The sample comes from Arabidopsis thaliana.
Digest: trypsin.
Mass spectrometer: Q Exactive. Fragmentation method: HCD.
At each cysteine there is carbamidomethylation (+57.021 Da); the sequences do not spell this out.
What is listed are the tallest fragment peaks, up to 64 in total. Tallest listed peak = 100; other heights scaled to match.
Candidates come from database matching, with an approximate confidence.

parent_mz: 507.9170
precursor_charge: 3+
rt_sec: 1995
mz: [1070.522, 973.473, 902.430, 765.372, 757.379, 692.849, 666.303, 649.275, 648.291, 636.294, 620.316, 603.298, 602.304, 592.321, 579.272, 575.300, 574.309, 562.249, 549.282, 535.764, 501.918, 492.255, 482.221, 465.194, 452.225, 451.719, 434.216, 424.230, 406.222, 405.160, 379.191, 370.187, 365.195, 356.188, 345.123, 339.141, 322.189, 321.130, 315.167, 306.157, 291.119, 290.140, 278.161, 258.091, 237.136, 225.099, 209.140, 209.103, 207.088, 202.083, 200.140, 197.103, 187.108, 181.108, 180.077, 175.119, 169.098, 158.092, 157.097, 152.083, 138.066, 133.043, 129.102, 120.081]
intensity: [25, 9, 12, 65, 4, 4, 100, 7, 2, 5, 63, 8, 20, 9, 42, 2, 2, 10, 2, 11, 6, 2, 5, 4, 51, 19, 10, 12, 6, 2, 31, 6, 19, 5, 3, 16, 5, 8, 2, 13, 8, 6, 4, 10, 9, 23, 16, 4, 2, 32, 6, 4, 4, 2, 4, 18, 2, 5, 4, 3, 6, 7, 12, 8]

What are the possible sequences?
HSNIPAHVSPCFR (prob. 99%)

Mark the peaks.
120.081: Imm-F
133.043: Imm-C(cam)
158.092: y1-NH3
169.098: int PA
175.119: y1
181.108: int AH-CO
187.108: int VS
197.103: a2
202.083: int SN
207.088: b2-H2O
209.103: int AH
209.140: int HV-CO
225.099: b2
237.136: int HV
258.091: int PC
290.140: y4^2
306.157: int PAH
315.167: int SNI
321.130: b3-H2O
322.189: y2
339.141: b3
345.123: int SPC
370.187: b7-H2O^2
379.191: b7^2
405.160: int PCF
424.230: a4
434.216: b4-H2O
451.719: y7^2
452.225: b4
465.194: y3-NH3
482.221: y3
492.255: int PAHVS
501.918: prec-H2O^3
535.764: y9^2
549.282: b5
562.249: y4-NH3
579.272: y4
592.321: a6
602.304: b6-H2O
620.316: b6
648.291: y5-H2O
649.275: y5-NH3
666.303: y5
692.849: y12^2
757.379: b7
765.372: y6
902.430: y7
973.473: y8
1070.522: y9

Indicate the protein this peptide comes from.
Small ribosomal subunit protein uS17z (RPS11A, P16181), residues 105 to 117 (other genes whose proteins hold it: 5).